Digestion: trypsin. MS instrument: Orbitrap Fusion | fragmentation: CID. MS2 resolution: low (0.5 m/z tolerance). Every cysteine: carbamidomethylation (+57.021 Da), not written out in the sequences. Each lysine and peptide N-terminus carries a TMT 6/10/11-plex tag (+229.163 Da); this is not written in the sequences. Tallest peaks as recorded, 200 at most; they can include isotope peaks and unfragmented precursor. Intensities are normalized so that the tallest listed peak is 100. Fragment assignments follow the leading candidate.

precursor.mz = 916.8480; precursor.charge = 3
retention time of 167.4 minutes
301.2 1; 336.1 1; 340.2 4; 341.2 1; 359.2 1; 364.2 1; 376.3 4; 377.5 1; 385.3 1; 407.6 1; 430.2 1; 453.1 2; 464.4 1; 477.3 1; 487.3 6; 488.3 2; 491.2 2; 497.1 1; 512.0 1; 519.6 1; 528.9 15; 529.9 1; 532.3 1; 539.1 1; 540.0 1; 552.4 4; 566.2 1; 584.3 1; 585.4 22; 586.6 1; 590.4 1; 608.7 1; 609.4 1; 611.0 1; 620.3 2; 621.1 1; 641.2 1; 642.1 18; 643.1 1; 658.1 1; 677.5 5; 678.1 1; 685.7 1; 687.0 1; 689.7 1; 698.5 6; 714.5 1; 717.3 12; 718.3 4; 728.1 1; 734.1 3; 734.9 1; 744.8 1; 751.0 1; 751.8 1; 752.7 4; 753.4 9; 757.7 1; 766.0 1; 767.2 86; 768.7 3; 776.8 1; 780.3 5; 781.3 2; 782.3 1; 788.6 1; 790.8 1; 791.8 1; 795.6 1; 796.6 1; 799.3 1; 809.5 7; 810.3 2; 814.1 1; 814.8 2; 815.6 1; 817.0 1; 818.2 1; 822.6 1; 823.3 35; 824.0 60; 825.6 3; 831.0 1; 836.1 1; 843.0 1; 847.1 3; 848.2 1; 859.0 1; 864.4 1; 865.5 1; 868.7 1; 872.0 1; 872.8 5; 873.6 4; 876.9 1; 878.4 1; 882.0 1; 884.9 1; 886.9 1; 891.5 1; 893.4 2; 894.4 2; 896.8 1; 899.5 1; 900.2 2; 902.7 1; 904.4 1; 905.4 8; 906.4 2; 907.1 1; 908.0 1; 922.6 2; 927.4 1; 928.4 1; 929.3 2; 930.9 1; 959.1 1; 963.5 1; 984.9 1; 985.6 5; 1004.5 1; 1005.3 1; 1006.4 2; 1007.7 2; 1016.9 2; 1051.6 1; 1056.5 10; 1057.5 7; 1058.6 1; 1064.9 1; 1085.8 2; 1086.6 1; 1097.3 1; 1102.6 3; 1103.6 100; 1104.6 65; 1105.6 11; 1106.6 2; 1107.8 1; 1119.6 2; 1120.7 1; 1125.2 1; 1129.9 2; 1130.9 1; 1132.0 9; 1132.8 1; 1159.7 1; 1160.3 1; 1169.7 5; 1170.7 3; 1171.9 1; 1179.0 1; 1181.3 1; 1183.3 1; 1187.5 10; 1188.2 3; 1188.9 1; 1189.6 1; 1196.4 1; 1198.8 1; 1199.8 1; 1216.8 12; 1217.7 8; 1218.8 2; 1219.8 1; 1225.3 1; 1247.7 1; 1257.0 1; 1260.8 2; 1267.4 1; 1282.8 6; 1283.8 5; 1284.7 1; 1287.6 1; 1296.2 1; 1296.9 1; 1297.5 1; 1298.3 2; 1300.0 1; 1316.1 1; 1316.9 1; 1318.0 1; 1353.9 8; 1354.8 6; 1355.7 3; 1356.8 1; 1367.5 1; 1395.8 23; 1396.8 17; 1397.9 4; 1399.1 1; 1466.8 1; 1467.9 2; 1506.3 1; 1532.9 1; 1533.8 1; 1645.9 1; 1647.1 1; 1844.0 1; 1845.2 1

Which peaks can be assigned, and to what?
1103.6: y7
767.2: b12^2
1104.6: y7 iso1
823.3: b13^2
1395.8: b11
585.4: b9^2
642.1: b10^2
1396.8: b11 iso1
528.9: b8^2
717.3: b5
1216.8: y8
1187.5: b19^2
1056.5: b8
1132.0: y17^2
1217.7: y8 iso1
1353.9: y9
1057.5: b8 iso1
1282.8: b10
1354.8: y9 iso1
487.3: b3
698.5: b11^2
1283.8: b10 iso1
780.3: y4
1169.7: b9
677.5: y9^2
718.3: b5 iso1
376.3: y1
552.4: y7^2
847.1: y12^2
1170.7: b9 iso1
734.1: y10^2
781.3: y4 iso1
1129.9: b18^2
620.3: y3
1016.9: y15^2
1006.4: y6
488.3: b3 iso1
621.1: y3 iso1

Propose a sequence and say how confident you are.
AADTEPLEILLHIPLLCEDK
P(correct): 99%

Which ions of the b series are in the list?
b3, b5, b8, b9, b10, b11, b12, b13, b18 and b19.

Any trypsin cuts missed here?
No missed cleavages.

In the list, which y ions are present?
y1, y3, y4, y6, y7, y8, y9, y10, y12, y15 and y17.

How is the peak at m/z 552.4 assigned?
That's y7^2 at m/z 552.4, in other words the last 7 residues (PLLCEDK), charge 2+.